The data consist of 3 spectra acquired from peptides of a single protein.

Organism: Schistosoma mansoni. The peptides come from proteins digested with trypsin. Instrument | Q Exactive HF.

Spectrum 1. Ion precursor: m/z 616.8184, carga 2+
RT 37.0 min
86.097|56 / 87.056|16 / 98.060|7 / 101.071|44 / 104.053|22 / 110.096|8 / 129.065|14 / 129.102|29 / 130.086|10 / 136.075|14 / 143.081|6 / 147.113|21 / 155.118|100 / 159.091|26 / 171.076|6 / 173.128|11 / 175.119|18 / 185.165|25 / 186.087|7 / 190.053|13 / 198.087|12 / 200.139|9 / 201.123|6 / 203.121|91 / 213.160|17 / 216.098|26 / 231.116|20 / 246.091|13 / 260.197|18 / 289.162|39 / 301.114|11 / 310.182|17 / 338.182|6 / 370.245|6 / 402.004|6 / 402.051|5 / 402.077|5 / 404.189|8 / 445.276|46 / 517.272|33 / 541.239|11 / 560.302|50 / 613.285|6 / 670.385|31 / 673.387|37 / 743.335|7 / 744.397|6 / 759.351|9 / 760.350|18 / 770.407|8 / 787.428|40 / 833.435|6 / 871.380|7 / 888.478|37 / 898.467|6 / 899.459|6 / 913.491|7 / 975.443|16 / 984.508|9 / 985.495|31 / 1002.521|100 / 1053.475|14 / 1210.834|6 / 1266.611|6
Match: VMNTNIDGQLK (confidence 99%)
Peak annotations:
imm(L/I)	86.097
imm(N)	87.056
imm(Q)	101.071
imm(M)	104.053
y1-H2O	129.102
y1-NH3	130.086
y1	147.113
internal GQ	186.087
internal NT-H2O	198.087
a2	203.121
internal NT	216.098
b2	231.116
internal MN	246.091
y2	260.197
internal DGQ	301.114
y3-H2O	370.245
y4	445.276
y5	560.302
y6	673.387
y7-NH3	770.407
y7	787.428
y8	888.478
y9-H2O	984.508
y9-NH3	985.495
y9	1002.521

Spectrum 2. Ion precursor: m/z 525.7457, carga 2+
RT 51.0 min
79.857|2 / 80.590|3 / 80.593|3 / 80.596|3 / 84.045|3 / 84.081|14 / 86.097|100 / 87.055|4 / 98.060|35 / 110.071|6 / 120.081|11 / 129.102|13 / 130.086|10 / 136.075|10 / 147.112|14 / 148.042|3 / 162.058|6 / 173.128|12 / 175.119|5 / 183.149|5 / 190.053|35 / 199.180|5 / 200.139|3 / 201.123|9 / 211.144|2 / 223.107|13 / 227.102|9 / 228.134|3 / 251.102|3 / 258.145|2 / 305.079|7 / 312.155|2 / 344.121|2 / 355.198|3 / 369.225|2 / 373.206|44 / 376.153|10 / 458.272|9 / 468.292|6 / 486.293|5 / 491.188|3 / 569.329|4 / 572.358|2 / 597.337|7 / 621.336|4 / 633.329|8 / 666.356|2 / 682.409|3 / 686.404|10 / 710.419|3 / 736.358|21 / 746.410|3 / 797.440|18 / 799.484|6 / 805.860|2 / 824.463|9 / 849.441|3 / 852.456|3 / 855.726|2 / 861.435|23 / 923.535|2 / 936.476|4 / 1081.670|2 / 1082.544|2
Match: [+42.0106]-M[+15.9949]DLM[+15.9949]LPEK (confidence 99%)
Peak annotations:
imm(E-H2O)	84.045
imm(K-NH3)	84.081
imm(L/I)	86.097
y1-H2O	129.102
y1-NH3	130.086
y1	147.112
a1	162.058
internal LP-CO	183.149
b1	190.053
internal LP	211.144
internal PE	227.102
y2-H2O	258.145
b2	305.079
y3-H2O	355.198
y3	373.206
internal DLM[+15.9949]	376.153
y4	486.293
y5-CH4SO	569.329
y5	633.329
y6-CH4SO	682.409
y6	746.410
y7-CH4SO	797.440
y7	861.435

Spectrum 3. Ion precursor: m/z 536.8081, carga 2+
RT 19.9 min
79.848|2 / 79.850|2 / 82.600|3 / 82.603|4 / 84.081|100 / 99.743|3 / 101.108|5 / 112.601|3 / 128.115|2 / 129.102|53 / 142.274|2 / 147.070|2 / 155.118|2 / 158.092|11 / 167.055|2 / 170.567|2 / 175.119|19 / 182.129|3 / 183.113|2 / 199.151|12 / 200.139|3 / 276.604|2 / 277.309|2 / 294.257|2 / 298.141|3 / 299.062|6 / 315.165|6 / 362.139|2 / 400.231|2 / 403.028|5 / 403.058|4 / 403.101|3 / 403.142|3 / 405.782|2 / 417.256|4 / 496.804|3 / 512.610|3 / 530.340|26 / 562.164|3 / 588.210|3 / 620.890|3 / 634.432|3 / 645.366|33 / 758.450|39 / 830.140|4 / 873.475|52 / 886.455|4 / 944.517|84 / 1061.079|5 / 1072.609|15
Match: KADIDLNKR (confidence 99%)
Peak annotations:
imm(K-NH3)	84.081
a1	101.108
y1-NH3	158.092
y1	175.119
b2-H2O	182.129
b2-NH3	183.113
b2	200.139
b3-NH3	298.141
b3	315.165
y3-NH3	400.231
y3	417.256
y4	530.340
y5	645.366
y6	758.450
y7	873.475
y8	944.517
precursor	1072.609

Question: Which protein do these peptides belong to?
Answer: Small ribosomal subunit protein uS13 (G4VH28).

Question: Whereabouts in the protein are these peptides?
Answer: MDLMLPEK (1-8), VMNTNIDGQLK (15-25), KADIDLNKR (47-55).

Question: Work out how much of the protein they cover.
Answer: 28 of 152 residues covered (18%).